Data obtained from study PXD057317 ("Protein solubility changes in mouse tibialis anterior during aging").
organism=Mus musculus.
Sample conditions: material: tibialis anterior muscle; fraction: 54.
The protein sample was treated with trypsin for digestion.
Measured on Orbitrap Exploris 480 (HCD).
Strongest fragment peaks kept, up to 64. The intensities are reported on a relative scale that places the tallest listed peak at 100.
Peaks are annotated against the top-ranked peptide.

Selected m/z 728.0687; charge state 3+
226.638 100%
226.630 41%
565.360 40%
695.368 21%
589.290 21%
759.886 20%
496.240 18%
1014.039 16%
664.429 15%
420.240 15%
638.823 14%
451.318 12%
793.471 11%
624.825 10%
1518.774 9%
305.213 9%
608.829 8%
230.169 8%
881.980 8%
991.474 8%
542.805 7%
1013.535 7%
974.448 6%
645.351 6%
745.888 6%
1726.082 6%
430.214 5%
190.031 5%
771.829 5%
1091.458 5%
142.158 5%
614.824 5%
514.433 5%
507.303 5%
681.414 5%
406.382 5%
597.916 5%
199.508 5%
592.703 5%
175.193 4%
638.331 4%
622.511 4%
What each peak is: 305.213 (cleaved tag), 420.240 (b1+), 430.214 (b5-NH3++), 451.318 (y1+), 496.240 (b6++), 565.360 (y3+), 589.290 (b8++), 638.823 (b9++), 664.429 (y4+), 695.368 (b10++), 759.886 (b11++), 793.471 (y5+), 881.980 (y14++), 974.448 (b6-NH3+), 991.474 (b6+), 1518.774 (b11+)
Peptide call: [TMTpro]-DDRGQDVSVLEVGGK[TMTpro]
Confidence: firm
Formula: C80[13C]14H158N22[15N]4O32 | Theoretical neutral mass: 2181.1887 Da | Precursor mass error: -2.0 ppm | Intensity explained: 45% | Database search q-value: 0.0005 | Observed mass: 2181.184 Da